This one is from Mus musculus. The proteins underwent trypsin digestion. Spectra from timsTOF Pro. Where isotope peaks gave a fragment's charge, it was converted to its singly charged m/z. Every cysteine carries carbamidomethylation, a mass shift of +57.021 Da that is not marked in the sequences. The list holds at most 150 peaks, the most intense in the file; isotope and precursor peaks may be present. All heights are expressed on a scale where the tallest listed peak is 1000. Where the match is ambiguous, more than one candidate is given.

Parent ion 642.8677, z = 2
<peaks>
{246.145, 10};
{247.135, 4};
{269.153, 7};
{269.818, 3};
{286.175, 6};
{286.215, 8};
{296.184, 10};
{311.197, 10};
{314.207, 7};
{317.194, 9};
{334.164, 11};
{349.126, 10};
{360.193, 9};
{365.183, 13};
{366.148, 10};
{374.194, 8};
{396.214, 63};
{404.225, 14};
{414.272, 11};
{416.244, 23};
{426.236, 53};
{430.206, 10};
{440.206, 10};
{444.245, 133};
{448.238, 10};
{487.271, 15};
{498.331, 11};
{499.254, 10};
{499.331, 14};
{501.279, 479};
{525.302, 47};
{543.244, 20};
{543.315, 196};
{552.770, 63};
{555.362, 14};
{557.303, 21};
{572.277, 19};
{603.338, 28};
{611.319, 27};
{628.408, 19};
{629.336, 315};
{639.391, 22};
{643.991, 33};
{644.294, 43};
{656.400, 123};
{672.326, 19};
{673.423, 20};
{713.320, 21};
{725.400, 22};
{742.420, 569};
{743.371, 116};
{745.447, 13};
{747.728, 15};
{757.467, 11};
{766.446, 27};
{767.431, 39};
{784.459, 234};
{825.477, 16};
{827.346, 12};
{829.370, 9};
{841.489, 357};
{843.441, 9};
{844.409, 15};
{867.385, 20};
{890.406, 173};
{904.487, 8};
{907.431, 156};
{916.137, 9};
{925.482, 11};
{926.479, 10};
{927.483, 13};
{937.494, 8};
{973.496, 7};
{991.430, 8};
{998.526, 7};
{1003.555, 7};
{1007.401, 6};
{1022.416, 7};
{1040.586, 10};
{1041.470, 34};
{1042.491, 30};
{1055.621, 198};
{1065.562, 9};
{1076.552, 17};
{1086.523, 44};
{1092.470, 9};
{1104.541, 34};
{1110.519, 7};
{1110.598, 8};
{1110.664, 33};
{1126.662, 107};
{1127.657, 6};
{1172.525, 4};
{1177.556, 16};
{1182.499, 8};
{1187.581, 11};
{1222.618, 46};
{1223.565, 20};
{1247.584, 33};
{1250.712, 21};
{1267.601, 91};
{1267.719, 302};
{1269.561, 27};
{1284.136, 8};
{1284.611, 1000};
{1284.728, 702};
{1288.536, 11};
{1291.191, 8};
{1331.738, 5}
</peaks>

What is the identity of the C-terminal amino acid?
Arginine [R].

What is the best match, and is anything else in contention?
#1 GTAK[hydroxyisobutyryl]VLQPSAAR: fairly high

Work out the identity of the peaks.
286.175 (int. AK[hydroxyisobutyryl]) | 286.215 (int. K[hydroxyisobutyryl]V-CO) | 314.207 (int. K[hydroxyisobutyryl]V) | 317.194 (y3) | 404.225 (y4) | 426.236 (b4-H2O) | 444.245 (b4) | 498.331 (int. AK[hydroxyisobutyryl]VL) | 501.279 (y5) | 525.302 (b5-H2O) | 543.315 (b5) | 629.336 (y6) | 656.400 (b6) | 725.400 (y7-NH3) | 742.420 (y7) | 766.446 (b7-H2O) | 767.431 (b7-NH3) | 784.459 (b7) | 841.489 (y8) | 1055.621 (y9) | 1126.662 (y10) | 1127.657 (y10 M+1) | 1284.728 (p)

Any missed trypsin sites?
It has none.

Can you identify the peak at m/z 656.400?
For m/z 656.400, the assignment is b6: the first 6 residues (GTAKVL), charge 1+.

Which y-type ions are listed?
y3, y4, y5, y6, y7, y8, y9 and y10.